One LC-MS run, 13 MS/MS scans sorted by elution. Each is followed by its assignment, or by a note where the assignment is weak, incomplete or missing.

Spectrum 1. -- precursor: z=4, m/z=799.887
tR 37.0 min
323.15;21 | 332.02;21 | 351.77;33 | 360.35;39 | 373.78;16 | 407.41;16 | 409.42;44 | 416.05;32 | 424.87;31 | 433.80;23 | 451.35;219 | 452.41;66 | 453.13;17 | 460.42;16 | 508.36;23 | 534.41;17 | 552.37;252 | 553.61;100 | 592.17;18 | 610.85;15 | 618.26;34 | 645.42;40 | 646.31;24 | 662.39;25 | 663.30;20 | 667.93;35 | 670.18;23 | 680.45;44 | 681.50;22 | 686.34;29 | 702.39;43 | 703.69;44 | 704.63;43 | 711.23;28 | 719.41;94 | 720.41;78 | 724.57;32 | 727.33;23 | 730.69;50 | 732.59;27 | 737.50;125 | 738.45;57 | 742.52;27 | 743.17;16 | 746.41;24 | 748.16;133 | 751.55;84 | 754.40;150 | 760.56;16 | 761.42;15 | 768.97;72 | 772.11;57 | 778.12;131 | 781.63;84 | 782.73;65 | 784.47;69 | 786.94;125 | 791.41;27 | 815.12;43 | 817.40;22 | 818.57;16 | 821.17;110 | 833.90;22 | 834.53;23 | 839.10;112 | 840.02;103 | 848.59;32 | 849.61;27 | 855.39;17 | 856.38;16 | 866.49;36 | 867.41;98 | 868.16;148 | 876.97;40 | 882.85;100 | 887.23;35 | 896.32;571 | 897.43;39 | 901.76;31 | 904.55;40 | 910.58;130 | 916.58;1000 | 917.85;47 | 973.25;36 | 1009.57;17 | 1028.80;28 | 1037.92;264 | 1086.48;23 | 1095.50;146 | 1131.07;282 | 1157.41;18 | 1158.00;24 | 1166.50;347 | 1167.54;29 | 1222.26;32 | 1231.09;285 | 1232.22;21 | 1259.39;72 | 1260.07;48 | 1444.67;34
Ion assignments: 451.35 y1 +K(+304.21); 552.37 y2 +T; 680.45 y3 +Q; 737.50 y4 +G; 866.49 y5 +E; 618.26 b4; 746.41 b5 +Q; 817.40 b6 +A; 904.55 b7 +S; 781.63 b13++; 839.10 b14++ +N(+0.98); 867.41 b15++ +G; 1037.92 b19++; 1166.50 b22++ +DAA; 719.41 y4-H2O; 848.59 y5-H2O; 896.32 y15++ or b16++; 452.41 y1 isotope; 681.50 y3 isotope; 738.45 y4 isotope
Suggested sequence: (+304.21)-AQGGQASEEGADRN(+0.98)GGPGEDAAEGQTK(+304.21)
Estimated confidence: 0.75
Could also be: something unlisted (confidence 0.25)

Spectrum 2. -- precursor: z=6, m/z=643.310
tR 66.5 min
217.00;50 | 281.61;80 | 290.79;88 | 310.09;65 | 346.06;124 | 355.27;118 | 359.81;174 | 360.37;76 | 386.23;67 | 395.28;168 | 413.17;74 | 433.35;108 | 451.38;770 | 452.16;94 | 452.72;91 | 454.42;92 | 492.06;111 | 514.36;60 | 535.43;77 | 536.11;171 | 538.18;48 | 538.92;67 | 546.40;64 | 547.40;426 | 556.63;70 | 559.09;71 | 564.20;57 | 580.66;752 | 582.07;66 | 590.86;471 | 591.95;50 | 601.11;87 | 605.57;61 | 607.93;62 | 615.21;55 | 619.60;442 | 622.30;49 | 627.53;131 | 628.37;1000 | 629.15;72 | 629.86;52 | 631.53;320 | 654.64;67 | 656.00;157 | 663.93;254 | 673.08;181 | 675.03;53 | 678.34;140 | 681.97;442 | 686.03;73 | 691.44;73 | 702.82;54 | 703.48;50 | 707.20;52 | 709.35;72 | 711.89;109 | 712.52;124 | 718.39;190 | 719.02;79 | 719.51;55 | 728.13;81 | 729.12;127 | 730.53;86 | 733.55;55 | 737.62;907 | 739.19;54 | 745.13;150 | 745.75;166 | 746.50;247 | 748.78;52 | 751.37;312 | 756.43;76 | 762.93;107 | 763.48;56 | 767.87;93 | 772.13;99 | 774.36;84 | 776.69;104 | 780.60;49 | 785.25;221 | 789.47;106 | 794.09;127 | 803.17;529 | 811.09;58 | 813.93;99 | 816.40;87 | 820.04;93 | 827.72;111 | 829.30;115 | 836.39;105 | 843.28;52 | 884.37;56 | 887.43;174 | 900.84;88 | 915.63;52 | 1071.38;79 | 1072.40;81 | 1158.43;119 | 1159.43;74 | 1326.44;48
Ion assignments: 451.38 y1 +K(+304.21); 580.66 y2 +E; 290.79 y2++; 547.40 y7++; 590.86 y8++ +S; 776.69 y11++ +ENQ; 433.35 b1 +(+304.21)-Q; 619.60 b3 +AD; 718.39 b4 +V; 789.47 b5 +A; 631.53 b9++; 681.97 b10++ +T; 803.17 b12++ +EL; 691.44 y3-H2O
Suggested sequence: (+304.21)-QADVADQQTTELPAEN(+0.98)GETENQSPASEEEK(+304.21)
Estimated confidence: 0.60
Could also be: (+304.21)-QADVADQQTTELPAENGETEN(+0.98)QSPASEEEK(+304.21) (confidence 0.20); something unlisted (confidence 0.20)

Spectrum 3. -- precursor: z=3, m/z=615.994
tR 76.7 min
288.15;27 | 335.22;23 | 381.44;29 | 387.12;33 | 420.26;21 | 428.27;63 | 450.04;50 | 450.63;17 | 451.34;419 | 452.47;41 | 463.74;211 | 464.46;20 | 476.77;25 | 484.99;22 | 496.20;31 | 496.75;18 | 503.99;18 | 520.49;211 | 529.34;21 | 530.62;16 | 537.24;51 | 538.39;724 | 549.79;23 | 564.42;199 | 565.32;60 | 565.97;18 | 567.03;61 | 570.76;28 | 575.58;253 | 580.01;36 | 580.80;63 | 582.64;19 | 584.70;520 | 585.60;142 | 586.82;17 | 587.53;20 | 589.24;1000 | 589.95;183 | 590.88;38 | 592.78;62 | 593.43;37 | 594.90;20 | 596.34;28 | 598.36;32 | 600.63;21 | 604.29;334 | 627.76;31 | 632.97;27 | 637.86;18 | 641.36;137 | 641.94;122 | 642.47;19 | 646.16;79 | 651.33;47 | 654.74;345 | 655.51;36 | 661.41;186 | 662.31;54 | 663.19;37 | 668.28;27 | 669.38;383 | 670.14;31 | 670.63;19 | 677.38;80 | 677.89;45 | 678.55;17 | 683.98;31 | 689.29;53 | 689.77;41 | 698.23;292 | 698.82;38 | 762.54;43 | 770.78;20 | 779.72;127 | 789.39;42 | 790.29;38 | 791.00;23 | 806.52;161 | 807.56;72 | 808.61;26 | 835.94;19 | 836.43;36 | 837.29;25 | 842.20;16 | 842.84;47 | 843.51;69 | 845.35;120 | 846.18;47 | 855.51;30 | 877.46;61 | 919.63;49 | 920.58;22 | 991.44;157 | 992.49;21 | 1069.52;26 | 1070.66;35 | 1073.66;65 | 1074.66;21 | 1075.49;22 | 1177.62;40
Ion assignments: 451.34 y1 +K(+304.21); 538.39 y2 +S; 669.38 y3 +M; 855.51 y4 +W; 762.54 b4; 877.46 b5 +D; 991.44 b6 +N; 1177.62 b7 +W; 589.24 b7++; 654.74 b8++ +M; 698.23 b9++ +S; 452.47 y1 isotope; 992.49 b6 isotope
Suggested sequence: (+304.21)-TEQVDNWMSK(+304.21)
Estimated confidence: 0.99
Could also be: none in contention
Elemental formula: C68[13C]14H130N16[15N]4O25S; Residues whose order the peaks leave open: T1-V4

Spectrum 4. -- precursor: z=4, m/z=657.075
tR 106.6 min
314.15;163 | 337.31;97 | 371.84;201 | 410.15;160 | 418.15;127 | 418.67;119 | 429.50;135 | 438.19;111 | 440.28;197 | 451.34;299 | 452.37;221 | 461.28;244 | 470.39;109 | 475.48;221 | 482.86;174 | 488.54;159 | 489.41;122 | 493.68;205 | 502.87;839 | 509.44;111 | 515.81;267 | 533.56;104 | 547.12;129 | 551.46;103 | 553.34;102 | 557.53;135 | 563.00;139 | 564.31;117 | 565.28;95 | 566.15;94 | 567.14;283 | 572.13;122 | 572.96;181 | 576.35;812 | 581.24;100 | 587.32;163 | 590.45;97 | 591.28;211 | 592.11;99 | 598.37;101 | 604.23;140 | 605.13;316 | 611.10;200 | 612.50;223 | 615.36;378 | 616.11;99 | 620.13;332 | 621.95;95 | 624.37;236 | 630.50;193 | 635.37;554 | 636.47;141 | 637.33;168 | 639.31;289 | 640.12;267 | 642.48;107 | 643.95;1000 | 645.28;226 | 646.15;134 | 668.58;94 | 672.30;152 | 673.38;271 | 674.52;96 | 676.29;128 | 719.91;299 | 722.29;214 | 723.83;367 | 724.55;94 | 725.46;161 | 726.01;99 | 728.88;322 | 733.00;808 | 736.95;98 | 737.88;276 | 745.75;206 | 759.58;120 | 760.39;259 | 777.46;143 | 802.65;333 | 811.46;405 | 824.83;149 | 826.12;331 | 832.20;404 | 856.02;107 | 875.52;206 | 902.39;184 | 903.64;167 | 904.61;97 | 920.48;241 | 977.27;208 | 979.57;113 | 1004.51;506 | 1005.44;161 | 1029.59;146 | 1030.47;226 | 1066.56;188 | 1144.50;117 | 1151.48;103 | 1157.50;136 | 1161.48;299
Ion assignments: 635.37 y5; 722.29 y6 +S; 920.48 y8 +PT; 1161.48 y11 +PSG; 673.38 b4; 760.39 b5 +S; 875.52 b6 +D; 1004.51 b7 +E; 502.87 b7++; 1151.48 b8 +F; 733.00 b11++ +GQQ; 824.83 b13++ +PS; 723.83 b11-H2O++; 902.39 y8-H2O or b15++; 636.47 y5 isotope; 674.52 b4 isotope; 1005.44 b7 isotope
Suggested sequence: (+304.21)-LGPTSDEFGQQPSGPTSFNNQI
Estimated confidence: 0.90
Could also be: none in contention
Elemental formula: C108[13C]7H174N28[15N]2O40; Residues whose order the peaks leave open: L1-T4, G9-Q11, P12-S13, P15-T16, F18-I22

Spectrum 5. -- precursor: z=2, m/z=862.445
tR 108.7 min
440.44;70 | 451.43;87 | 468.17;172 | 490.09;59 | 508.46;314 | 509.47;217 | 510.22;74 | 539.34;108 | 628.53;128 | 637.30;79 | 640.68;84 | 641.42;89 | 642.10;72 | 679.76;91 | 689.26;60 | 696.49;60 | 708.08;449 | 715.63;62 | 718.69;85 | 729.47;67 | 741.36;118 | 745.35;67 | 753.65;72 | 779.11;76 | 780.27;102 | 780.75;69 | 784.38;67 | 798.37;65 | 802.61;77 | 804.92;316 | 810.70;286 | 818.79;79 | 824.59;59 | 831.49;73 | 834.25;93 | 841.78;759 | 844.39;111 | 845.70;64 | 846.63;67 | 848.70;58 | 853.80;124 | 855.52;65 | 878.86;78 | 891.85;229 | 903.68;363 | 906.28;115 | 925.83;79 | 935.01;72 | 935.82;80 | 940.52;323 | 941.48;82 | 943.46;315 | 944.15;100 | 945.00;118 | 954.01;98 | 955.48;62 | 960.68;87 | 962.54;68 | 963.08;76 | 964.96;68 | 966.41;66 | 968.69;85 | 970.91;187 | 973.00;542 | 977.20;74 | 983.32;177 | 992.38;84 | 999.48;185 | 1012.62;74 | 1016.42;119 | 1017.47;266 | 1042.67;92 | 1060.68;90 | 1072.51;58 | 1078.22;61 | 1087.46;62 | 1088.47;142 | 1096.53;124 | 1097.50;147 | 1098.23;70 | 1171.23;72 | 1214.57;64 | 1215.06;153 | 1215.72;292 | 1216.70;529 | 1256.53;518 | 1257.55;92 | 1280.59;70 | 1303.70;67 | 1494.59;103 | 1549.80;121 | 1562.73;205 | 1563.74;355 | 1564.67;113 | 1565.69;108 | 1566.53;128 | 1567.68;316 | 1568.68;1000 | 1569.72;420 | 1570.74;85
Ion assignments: 508.46 y4; 637.30 y5 +E; 784.38 y6 +F; 855.52 y7 +A; 983.32 y8 +Q; 1096.53 y9 +I; 1256.53 y10 +C(+57.02); 468.17 b1 +(+304.21)-Y; 741.36 b3 +C(+57.02)I; 940.52 b5 +QA; 1087.46 b6 +F; 1216.70 b7 +E; 1303.70 b8 +S; 1549.80 b10 +FV; 966.41 y8-NH3; 440.44 a1; 941.48 b5 isotope; 1257.55 y10 isotope
Suggested sequence: (+304.21)-YC(+57.02)IQAFESFVR
Estimated confidence: 0.99
Could also be: none in contention
Elemental formula: C73[13C]7H119N17[15N]2O21S; Residues whose order the peaks leave open: F9-V10

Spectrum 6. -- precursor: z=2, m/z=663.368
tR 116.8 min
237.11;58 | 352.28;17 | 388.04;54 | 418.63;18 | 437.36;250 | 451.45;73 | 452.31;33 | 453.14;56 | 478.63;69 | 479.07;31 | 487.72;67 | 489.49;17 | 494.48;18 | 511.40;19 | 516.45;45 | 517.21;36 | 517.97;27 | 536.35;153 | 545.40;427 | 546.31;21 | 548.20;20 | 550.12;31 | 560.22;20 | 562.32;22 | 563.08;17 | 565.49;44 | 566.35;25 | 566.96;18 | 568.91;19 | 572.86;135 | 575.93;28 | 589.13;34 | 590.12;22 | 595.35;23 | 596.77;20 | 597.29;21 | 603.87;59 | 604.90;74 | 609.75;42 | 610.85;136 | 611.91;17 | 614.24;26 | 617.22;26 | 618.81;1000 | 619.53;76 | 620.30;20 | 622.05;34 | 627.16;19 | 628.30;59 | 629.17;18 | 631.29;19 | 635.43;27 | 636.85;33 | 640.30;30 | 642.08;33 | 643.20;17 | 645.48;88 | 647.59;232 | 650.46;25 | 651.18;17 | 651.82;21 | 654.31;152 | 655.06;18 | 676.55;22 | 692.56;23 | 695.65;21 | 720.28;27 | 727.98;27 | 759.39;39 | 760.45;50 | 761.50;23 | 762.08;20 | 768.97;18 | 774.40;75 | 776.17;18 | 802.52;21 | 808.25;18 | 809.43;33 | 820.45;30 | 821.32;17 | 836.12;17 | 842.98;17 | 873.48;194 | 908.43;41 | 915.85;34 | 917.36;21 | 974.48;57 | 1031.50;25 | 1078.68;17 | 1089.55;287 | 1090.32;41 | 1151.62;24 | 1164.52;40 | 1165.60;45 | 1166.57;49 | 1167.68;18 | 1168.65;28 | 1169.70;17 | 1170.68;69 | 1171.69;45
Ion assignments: 237.11 y2 +FA; 453.14 y4 +TD; 908.43 y8; 645.48 b3 +(+304.21)-LVQ; 774.40 b4 +E; 873.48 b5 +V; 974.48 b6 +T; 1089.55 b7 +D; 628.30 b3-NH3; 654.31 precursor-H2O++; 629.17 b3-NH3 isotope
Suggested sequence: (+304.21)-LVQEVTDFA
Estimated confidence: 0.99
Could also be: none in contention
Elemental formula: C54[13C]7H97N11[15N]2O19; Residues whose order the peaks leave open: V2-Q3, F8-A9

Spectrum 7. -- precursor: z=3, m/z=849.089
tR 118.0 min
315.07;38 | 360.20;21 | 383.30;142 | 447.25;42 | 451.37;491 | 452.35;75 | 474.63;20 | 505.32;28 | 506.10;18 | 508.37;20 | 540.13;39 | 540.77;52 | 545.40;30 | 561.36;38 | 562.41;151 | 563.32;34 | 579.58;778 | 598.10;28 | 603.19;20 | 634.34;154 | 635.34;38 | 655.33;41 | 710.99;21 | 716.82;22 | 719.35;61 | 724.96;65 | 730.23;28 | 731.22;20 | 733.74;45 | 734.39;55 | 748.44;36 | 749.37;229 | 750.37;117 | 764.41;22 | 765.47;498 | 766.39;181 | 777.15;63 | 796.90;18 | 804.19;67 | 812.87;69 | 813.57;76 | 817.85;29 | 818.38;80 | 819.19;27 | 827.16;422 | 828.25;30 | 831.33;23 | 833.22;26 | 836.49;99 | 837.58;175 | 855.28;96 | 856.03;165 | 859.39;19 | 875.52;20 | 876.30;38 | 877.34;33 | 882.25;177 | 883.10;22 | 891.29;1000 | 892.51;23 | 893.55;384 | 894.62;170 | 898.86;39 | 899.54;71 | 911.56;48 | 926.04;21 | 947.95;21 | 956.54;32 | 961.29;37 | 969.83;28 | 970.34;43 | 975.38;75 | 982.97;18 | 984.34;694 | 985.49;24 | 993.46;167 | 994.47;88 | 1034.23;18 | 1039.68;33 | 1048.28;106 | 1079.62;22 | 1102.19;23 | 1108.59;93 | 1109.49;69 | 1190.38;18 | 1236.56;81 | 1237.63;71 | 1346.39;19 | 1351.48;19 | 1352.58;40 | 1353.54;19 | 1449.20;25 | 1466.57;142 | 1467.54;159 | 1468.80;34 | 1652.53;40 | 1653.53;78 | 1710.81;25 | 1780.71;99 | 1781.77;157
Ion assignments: 451.37 y1 +K(+304.21); 579.58 y2 +Q; 765.47 y3 +W; 383.30 y3++; 836.49 y4 +A; 893.55 y5 +G; 447.25 y5++; 1079.62 y6 +W; 655.33 y8++ +DD; 719.35 y9++ +Q; 777.15 y10++ +D; 898.86 y12++ +PF; 956.54 y13++ +D; 505.32 b2 +(+304.21)-SI; 634.34 b3 +E; 749.37 b4 +D; 993.46 b6 +PF; 1108.59 b7 +D; 1236.56 b8 +Q; 1351.48 b9 +D; 1466.57 b10 +D; 827.16 b11++ +W; 855.28 b12++ +G; 1780.71 b13 +A; 891.29 b13++; 984.34 b14++ +W; 1048.28 b15++ +Q; 561.36 y2-H2O; 562.41 y2-NH3; 748.44 y3-NH3; 452.35 y1 isotope; 563.32 y2-NH3 isotope; 635.34 b3 isotope; 750.37 b4 isotope; 766.39 y3 isotope; 894.62 y5 isotope; 994.47 b6 isotope; 1109.49 b7 isotope; 1237.63 b8 isotope; 1467.54 b10 isotope
Suggested sequence: (+304.21)-SIEDPFDQDDWGAWQK(+304.21)
Estimated confidence: 0.99
Could also be: none in contention
Elemental formula: C103[13C]14H167N23[15N]4O36; Residues whose order the peaks leave open: S1-I2, P5-F6

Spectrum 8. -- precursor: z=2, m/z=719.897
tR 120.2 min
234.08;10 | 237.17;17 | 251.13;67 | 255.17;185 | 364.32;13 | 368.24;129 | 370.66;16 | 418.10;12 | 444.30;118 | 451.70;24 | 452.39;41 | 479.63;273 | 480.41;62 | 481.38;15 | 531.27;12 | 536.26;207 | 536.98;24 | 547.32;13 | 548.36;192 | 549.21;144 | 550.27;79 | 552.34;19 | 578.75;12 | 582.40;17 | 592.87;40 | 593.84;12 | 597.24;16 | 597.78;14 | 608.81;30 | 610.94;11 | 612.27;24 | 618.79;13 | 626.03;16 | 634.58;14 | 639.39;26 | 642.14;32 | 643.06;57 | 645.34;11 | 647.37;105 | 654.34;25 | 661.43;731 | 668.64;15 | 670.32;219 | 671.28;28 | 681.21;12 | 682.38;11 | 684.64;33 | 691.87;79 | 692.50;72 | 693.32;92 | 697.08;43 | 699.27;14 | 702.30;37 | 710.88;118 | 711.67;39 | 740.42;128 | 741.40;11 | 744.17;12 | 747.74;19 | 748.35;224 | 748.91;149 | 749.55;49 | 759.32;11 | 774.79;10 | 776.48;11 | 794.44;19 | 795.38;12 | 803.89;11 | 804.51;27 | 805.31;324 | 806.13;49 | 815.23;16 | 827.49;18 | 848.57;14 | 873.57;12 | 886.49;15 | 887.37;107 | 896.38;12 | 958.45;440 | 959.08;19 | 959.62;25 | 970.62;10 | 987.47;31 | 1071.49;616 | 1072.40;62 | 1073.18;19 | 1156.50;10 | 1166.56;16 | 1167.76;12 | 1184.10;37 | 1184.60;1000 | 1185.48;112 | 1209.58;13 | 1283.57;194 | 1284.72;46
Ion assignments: 255.17 y2 +HV; 368.24 y3 +L; 987.47 y9; 452.39 b1 +(+304.21)-F; 612.27 b2 +C(+57.02); 740.42 b4 +GA; 887.37 b5 +F; 958.45 b6 +A; 1071.49 b7 +I; 1184.60 b8 +L; 661.43 b9++ +H; 710.88 precursor-H2O++; 741.40 b4 isotope; 1072.40 b7 isotope; 1185.48 b8 isotope
Suggested sequence: (+304.21)-FC(+57.02)GAFAILHV
Estimated confidence: 0.99
Could also be: none in contention
Elemental formula: C62[13C]7H104N14[15N]2O15S; Residues whose order the peaks leave open: G3-A4

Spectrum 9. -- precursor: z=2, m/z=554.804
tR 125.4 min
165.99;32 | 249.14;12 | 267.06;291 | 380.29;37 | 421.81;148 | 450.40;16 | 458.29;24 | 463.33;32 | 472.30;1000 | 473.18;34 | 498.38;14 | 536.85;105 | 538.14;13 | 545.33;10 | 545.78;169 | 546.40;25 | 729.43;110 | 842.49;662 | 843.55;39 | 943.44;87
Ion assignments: 165.99 y1 +F; 267.06 y2 +T; 380.29 y3 +I; 729.43 b4; 842.49 b5 +I; 943.44 b6 +T; 249.14 y2-H2O; 545.78 precursor-H2O++; 843.55 b5 isotope
Suggested sequence: (+304.21)-GYGFITF
Estimated confidence: 0.95
Could also be: none in contention
Elemental formula: C49[13C]7H78N8[15N]2O13; Residues whose order the peaks leave open: G1-F4

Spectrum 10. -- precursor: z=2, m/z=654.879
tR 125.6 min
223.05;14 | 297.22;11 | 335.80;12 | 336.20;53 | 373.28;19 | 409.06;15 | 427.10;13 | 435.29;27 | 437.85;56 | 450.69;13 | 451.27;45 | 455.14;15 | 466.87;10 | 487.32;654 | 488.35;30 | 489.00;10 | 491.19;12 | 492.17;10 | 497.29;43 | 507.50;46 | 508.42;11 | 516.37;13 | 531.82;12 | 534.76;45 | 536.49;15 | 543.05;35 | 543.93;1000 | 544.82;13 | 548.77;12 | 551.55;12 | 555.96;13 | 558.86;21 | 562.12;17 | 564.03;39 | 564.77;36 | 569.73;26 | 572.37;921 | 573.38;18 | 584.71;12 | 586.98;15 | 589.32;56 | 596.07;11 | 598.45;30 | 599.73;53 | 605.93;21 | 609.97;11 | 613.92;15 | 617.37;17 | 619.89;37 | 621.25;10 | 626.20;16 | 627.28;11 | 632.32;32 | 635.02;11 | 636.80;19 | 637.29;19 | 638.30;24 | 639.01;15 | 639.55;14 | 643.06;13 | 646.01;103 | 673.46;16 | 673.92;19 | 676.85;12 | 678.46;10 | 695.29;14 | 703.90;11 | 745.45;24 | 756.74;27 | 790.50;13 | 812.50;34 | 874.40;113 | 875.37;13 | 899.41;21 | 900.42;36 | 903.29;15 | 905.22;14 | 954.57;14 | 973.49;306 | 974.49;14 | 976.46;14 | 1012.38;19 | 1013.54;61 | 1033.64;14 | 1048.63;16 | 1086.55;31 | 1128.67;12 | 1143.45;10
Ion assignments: 336.20 y3 +LGF; 435.29 y4 +V; 632.32 b4; 745.45 b5 +I; 874.40 b6 +E; 973.49 b7 +V; 1086.55 b8 +L; 646.01 precursor-H2O++; 875.37 b6 isotope; 974.49 b7 isotope
Suggested sequence: (+304.21)-VGGNIEVLGF
Estimated confidence: 0.90
Could also be: none in contention
Elemental formula: C54[13C]7H98N12[15N]2O17; Residues whose order the peaks leave open: V1-N4, G9-F10

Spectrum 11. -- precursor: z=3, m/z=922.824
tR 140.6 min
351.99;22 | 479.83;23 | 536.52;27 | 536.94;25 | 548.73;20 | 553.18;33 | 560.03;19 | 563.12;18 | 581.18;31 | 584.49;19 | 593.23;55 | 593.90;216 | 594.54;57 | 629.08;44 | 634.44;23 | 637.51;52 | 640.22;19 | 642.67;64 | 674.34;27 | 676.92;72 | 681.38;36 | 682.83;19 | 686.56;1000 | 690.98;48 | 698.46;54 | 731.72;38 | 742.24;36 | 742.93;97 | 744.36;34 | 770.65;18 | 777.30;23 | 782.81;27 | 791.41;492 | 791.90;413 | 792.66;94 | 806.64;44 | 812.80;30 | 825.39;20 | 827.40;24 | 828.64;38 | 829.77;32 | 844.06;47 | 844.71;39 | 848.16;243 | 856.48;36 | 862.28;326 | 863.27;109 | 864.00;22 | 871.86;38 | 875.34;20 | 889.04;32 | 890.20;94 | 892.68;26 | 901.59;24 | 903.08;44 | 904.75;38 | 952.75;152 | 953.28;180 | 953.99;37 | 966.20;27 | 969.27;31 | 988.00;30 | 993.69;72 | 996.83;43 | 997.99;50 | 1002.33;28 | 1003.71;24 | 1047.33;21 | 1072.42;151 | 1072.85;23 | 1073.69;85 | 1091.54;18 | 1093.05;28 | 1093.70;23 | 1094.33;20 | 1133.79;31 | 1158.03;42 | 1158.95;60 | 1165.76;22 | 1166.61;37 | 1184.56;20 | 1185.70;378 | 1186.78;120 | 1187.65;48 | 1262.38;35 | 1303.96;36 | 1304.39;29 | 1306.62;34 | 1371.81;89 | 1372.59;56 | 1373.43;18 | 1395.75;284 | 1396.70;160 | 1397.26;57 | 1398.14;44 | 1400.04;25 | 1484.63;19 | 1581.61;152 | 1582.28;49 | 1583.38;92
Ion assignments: 681.38 y3 +TEK(+304.21); 1371.81 y9; 686.56 y9++; 1484.63 y10 +L; 742.93 y10++; 1581.61 y11 +P; 791.41 y11++; 848.16 y12++ +L; 953.28 y14++ +PI; 862.28 b5; 1072.42 b7 +PI; 1185.70 b8 +L; 1395.75 b10 +PL; 890.20 precursor-H3PO4+++; 863.27 b5 isotope; 1186.78 b8 isotope; 1396.70 b10 isotope
Suggested sequence: (+304.21)-MESPIPILPLPT(+79.97)PDAETEK(+304.21)
Estimated confidence: 0.60
Could also be: (+304.21)-MESPIPILPLPTPDAET(+79.97)EK(+304.21) (confidence 0.25)
The fragments leave the site open.

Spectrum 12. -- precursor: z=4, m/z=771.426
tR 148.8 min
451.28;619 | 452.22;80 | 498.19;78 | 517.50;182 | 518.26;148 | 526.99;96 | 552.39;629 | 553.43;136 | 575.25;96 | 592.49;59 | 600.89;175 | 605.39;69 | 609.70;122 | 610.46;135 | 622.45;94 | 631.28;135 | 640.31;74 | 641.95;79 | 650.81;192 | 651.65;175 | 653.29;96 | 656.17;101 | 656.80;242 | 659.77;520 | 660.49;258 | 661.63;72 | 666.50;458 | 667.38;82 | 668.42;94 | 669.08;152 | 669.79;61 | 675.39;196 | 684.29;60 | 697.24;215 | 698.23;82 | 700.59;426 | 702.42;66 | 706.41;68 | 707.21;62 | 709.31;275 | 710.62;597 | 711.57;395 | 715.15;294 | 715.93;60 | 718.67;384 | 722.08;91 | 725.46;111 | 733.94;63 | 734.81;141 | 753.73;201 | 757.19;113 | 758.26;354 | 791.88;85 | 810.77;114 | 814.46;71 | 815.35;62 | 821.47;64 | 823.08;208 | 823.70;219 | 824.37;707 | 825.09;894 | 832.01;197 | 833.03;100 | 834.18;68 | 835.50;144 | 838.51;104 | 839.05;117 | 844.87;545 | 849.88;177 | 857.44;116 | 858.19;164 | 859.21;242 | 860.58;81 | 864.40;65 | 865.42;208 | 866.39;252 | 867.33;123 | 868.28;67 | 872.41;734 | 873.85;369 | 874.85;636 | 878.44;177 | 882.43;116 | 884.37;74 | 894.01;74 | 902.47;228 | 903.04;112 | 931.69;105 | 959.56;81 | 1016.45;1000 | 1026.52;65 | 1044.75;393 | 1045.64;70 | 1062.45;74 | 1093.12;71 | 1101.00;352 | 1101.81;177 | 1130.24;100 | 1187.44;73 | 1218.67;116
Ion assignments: 451.28 y1 +K(+304.21); 552.39 y2 +T; 653.29 y3 +T; 710.62 y4 +G; 882.43 y6 +GN(+0.98); 640.31 y10++; 718.67 y12++ +VG; 832.01 y14++ +NL; 517.50 b2 +(+304.21)-LV; 1062.45 b7; 824.37 b13++; 873.85 b14++ +V; 902.47 b15++ +G; 959.56 b16++ +N; 1016.45 b17++ +L; 1044.75 b18++ +G; 1101.00 b19++ +I; 864.40 y6-H2O; 1218.67 b9-H2O; 452.22 y1 isotope; 553.43 y2 isotope
Suggested sequence: (+304.21)-LVSDDLDSSLANLVGNLGIGN(+0.98)GTTK(+304.21)
Estimated confidence: 0.90
Could also be: none in contention
Elemental formula: C120[13C]14H226N30[15N]4O47; Residues whose order the peaks leave open: L1-V2, S3-D7, S8-A11, N12-L13, G20-N21

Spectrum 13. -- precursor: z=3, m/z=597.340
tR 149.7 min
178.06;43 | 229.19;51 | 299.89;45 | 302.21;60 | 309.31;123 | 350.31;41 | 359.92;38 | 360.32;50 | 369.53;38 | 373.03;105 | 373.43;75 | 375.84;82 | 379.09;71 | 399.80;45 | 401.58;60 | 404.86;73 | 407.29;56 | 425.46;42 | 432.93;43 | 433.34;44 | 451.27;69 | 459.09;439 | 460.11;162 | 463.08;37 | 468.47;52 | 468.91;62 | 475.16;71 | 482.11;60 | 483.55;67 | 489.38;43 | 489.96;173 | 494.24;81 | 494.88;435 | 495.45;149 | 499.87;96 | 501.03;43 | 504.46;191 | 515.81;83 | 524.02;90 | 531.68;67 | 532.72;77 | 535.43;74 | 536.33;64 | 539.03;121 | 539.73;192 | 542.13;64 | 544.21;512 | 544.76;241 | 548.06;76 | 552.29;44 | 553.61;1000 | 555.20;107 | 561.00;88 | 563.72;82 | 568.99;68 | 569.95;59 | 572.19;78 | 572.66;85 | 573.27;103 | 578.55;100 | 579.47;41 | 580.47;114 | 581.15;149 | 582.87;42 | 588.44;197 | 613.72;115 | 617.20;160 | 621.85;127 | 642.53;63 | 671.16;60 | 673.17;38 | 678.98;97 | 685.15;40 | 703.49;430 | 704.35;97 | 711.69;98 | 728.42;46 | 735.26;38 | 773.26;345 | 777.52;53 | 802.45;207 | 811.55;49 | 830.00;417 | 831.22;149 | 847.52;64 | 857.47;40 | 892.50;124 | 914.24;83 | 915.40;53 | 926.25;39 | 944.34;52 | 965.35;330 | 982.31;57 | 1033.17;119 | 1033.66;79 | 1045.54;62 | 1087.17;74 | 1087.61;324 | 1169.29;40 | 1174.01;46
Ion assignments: 360.32 y3 +DLL; 703.49 y6 +PVF; 1045.54 y10; 433.34 b1 +(+304.21)-Q; 504.46 b2 +A; 617.20 b3 +L; 309.31 b3++; 494.88 b7++; 1087.61 b8 +V; 544.21 b8++; 773.26 b12++; 830.00 b13++ +L; 728.42 b4-NH3; 802.45 y7 or b5; 704.35 y6 isotope
Suggested sequence: (+304.21)-QALQGDAVPVFDLL
Estimated confidence: 0.90
Could also be: none in contention
Elemental formula: C76[13C]7H133N17[15N]2O24; Residues whose order the peaks leave open: G5-A7, P9-F11

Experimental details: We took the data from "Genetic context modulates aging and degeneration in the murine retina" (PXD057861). The specimen is from Mus musculus. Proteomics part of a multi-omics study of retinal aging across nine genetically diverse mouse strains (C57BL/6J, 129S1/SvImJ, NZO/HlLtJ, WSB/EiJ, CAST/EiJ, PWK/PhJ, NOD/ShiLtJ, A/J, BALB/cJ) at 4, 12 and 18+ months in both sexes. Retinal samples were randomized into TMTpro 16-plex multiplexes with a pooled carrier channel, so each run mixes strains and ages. Experimental condition: material: retina; mixed conditions: nine mouse strains at 4, 12 and 18 months, both sexes, plus pooled carrier channel. The proteins were cleaved with trypsin. Peptides were fragmented with CID and the spectra were recorded on Orbitrap Eclipse. Expect fragment mass errors of up to 0.5 m/z.